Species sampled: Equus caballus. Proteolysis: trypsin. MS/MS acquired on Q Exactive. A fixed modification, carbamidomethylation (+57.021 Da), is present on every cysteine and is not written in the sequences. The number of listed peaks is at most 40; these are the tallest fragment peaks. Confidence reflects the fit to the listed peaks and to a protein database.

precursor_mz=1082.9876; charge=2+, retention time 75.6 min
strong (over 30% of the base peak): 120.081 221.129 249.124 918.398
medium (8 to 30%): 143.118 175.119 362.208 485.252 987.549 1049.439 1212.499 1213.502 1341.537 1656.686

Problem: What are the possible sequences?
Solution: TFIFSDLEYMGSSSDFYR (firm)

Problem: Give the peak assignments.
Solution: 175.12 y1, 485.25 y3, 918.40 y8, 1049.44 y9, 1212.50 y10, 1341.54 y11, 1656.69 y14, 249.12 b2, 362.21 b3, 221.13 a2, 120.08 imm. F, 1213.50 y10 13C

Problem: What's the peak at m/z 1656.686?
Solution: The ion at m/z 1656.686 is y14, corresponding to the last 14 residues (SDLEYMGSSSDFYR), charge 1+.